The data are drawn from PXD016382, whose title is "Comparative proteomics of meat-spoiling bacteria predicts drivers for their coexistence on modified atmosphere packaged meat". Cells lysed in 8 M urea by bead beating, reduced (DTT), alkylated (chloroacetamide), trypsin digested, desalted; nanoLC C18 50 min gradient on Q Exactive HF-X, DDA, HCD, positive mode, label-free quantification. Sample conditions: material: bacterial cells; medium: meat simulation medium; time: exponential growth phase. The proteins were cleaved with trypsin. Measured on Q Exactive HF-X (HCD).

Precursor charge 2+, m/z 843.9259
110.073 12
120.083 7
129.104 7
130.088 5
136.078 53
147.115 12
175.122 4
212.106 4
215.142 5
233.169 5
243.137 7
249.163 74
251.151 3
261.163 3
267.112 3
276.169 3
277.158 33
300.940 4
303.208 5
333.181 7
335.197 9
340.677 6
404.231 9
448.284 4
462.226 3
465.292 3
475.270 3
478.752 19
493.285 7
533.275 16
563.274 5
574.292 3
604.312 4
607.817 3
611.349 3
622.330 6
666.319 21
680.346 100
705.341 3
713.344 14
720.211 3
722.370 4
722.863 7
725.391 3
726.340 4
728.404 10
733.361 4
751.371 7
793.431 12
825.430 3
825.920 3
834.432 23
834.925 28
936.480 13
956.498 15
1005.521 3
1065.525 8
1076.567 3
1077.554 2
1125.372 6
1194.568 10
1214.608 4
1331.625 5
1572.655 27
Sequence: ELLHEEPIYTEGEK, probability 99%
Modified residues: none
Formula: C75H115N17O27
Error: +13.3 ppm
Intensity explained: 34%
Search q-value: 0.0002
Observed mass: 1685.837 Da
Fragment annotation: imm Y 136.078 | precursor-18(2+) 834.925 | y11(2+) 666.319 | y8 936.480 | imm H 110.073 | y1 147.115 | y10 1194.568 | y9 1065.525 | y12(2+) 722.863 | b4 493.285 | b6 751.371 | y3 333.181 | y1-18 129.104 | b2 243.137 | b5 622.330 | y11 1331.625 | a2 215.142 | y5 563.274 | y1-17 130.088 | b6-18 733.361 | y6 726.340 | b5-18 604.312 | b4-18 475.270 | y4 462.226